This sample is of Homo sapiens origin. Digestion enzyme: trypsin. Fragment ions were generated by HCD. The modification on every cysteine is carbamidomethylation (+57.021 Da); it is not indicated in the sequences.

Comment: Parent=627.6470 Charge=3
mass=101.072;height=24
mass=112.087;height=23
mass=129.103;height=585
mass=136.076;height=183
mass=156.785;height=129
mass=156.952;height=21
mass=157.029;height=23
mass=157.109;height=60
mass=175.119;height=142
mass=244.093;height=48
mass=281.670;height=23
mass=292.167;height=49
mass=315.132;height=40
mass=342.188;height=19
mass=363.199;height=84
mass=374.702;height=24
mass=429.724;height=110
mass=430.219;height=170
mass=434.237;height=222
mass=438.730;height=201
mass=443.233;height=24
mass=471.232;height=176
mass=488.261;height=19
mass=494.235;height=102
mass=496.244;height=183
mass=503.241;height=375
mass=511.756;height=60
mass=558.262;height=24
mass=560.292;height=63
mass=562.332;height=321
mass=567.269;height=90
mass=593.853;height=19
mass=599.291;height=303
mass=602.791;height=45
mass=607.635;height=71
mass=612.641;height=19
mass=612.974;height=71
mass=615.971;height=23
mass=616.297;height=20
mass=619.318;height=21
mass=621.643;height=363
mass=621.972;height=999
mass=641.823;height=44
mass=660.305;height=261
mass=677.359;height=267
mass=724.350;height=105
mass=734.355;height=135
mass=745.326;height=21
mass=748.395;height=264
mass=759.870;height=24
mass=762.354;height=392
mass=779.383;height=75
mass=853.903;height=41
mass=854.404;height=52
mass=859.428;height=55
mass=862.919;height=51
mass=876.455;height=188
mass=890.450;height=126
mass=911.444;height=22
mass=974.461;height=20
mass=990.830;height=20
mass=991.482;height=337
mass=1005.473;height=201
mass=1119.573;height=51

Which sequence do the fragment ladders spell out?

Since the precursor at m/z 627.6470 has charge 3+, its neutral mass is 1879.919 Da.

The y ladder begins at 19.018 (water plus a proton) and is read from the C-terminus:
y1 175.119: +156.101 = R
y3 363.199: +188.080 = a gap consistent with G + M, or S + T
y4 434.237: +71.038 = A
y5 562.332: +128.095 = K
y6 677.359: +115.027 = D
y7 748.395: +71.036 = A
y8 876.455: +128.060 = Q
y9 991.482: +115.027 = D
y10 1119.573: +128.091 = K
What is left from the last y ion to MH+: 761.35 = a gap of unknown composition

b ions in order from the N-terminus, measured from a proton (1.007):
b? 342.188: +341.181 = a gap of unknown composition
b? 471.232: +129.044 = E
b? 599.291: +128.059 = Q
b? 762.354: +163.063 = Y
b? 890.450: +128.096 = K
b? 1005.473: +115.023 = D

Partial sequence: [341.181 Da]EQYKDQADKA[188.080 Da]R.

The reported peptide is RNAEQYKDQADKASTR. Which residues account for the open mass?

- RNA: calculated 341.181, observed 341.181
- ST: calculated 188.080, observed 188.080
The peptide's calculated mass is 1879.914 Da.

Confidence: 0.99
Assignments: Imm-Q at 101.072, Imm-R-17 at 112.087, Imm-Y at 136.076, y1-18 at 157.109, y1 at 175.119, int(DQ) at 244.093, y5^2 at 281.670, int(YK) at 292.167, int(NAE) at 315.132, b3 at 342.188, y3 at 363.199, y7^2 at 374.702, y8-18^2 at 429.724, y8-17^2 at 430.219, y4 at 434.237, y8^2 at 438.730, b4 at 471.232, b8-18^2 at 494.235, y9^2 at 496.244, b8^2 at 503.241, b9-18^2 at 558.262, y10^2 at 560.292, y5 at 562.332, b9^2 at 567.269, b5 at 599.291, b10^2 at 602.791, precursor-18^3 at 621.643, precursor-17^3 at 621.972, y11^2 at 641.823, b11^2 at 660.305, y6 at 677.359, b12^2 at 724.350, a6 at 734.355, b6-17 at 745.326, y7 at 748.395, b13^2 at 759.870, b6 at 762.354, b15^2 at 853.903, y15-17^2 at 854.404, y8-17 at 859.428, y15^2 at 862.919, y8 at 876.455, b7 at 890.450, y9-17 at 974.461, y9 at 991.482, b8 at 1005.473, y10 at 1119.573